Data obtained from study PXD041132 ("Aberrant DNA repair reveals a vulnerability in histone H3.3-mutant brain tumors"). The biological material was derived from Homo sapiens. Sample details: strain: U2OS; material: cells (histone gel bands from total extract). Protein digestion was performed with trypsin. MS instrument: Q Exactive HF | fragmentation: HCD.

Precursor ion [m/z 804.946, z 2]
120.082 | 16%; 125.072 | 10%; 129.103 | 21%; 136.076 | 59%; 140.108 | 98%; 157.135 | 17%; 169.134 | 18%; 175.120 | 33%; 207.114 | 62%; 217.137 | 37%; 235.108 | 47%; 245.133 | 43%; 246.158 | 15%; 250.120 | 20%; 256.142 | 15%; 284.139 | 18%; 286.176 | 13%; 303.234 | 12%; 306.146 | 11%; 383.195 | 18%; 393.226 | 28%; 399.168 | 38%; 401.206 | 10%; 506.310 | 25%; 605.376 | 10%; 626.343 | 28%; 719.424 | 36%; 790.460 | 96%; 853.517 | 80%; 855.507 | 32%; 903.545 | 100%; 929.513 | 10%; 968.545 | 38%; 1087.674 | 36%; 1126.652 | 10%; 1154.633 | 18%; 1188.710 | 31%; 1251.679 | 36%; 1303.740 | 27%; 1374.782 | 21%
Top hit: AYADTK(prop)LANVLFAR
Match confidence: probable, 90%
Not ruled out: none
Modified residues: propionylation on K6
Bonds covered: 12 of 13
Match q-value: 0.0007
Protein match: Dehydrogenase/reductase SDR family member 13 (DHRS13, Q6UX07)
Position in protein: 196-209
Protein's organism: Homo sapiens
Measured neutral mass: 1607.877 Da
Residues whose order the peaks leave open: A1-Y2
Identified fragments:
120.082 | 16% immonium F; 125.072 | 10% n/a; 129.103 | 21% n/a; 136.076 | 59% immonium Y; 140.108 | 98% n/a; 157.135 | 17% n/a; 169.134 | 18% n/a; 175.120 | 33% y1; 207.114 | 62% a2; 217.137 | 37% n/a; 235.108 | 47% b2; 245.133 | 43% n/a; 246.158 | 15% y2; 250.120 | 20% n/a; 256.142 | 15% n/a; 284.139 | 18% n/a; 286.176 | 13% int(TK(prop)); 303.234 | 12% n/a; 306.146 | 11% b3; 383.195 | 18% int(DTK(prop)-H2O); 393.226 | 28% y3; 399.168 | 38% n/a; 401.206 | 10% int(DTK(prop)); 506.310 | 25% y4; 605.376 | 10% y5; 626.343 | 28% n/a; 719.424 | 36% y6; 790.460 | 96% y7; 853.517 | 80% n/a; 855.507 | 32% n/a; 903.545 | 100% y8; 929.513 | 10% n/a; 968.545 | 38% n/a; 1087.674 | 36% y9; 1126.652 | 10% n/a; 1154.633 | 18% n/a; 1188.710 | 31% y10; 1251.679 | 36% n/a; 1303.740 | 27% y11; 1374.782 | 21% y12